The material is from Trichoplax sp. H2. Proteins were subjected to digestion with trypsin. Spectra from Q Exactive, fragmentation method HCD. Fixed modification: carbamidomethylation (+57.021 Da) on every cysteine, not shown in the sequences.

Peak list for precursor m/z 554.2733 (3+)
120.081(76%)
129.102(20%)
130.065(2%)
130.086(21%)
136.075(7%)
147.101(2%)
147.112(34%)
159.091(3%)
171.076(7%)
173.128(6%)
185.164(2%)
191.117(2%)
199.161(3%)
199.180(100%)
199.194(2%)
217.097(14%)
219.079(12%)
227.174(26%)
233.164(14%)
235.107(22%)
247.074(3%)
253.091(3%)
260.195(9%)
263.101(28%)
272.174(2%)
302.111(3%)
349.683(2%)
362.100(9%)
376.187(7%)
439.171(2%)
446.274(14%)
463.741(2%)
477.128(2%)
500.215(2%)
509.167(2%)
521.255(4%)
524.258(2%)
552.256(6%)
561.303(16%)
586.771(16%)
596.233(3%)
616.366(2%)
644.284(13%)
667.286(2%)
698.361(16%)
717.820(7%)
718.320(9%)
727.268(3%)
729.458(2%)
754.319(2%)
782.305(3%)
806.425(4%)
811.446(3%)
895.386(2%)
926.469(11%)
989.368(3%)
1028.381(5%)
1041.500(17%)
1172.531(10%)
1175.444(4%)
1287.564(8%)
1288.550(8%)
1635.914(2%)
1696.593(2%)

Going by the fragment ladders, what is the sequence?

Precursor (3+) at m/z 554.2733: neutral mass 1659.798 Da.

We read the y series from the C-terminus, starting from water plus a proton (19.018):
y1 147.112: +128.094 = K
y2 260.195: +113.083 = L/I
y3 446.274: +186.079 = W
y4 561.303: +115.029 = D
y5 698.361: +137.058 = H
y6 811.446: +113.085 = L/I
y7 926.469: +115.023 = D
y8 1041.500: +115.031 = D
y9 1172.531: +131.031 = M
y10 1287.564: +115.033 = D
Subtracting the last y ion from MH+: 373.24 = a gap that this step does not resolve

Sequence with mass gaps: <373.24>DMDDLHDWLK. Read L as L or I.

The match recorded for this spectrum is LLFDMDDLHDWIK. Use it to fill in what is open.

LLF weighs 373.237, for the gap of 373.24.
The whole peptide comes to 1659.797 Da, against 1659.798 measured.

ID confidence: 0.99
Interpreted peaks: 120.081 is Imm-F; 129.102 is y1-H2O; 130.086 is y1-NH3; 147.112 is y1; 159.091 is Imm-W; 199.180 is a2; 219.079 is internal-DM-CO; 227.174 is b2; 235.107 is internal-FD-CO; 247.074 is internal-DM; 253.091 is internal-HD; 260.195 is y2; 263.101 is internal-FD; 302.111 is internal-DW; 349.683 is y5(2+); 362.100 is internal-DMD; 376.187 is internal-LFD; 439.171 is internal-HDW; 446.274 is y3; 463.741 is y7(2+); 477.128 is internal-DMDD; 509.167 is internal-FDMD; 521.255 is y8(2+); 552.256 is internal-LHDW; 561.303 is y4; 586.771 is y9(2+); 644.284 is y10(2+); 698.361 is y5; 717.820 is y11(2+); 718.320 is y11(2+) M+1; 811.446 is y6; 926.469 is y7; 1041.500 is y8; 1172.531 is y9; 1287.564 is y10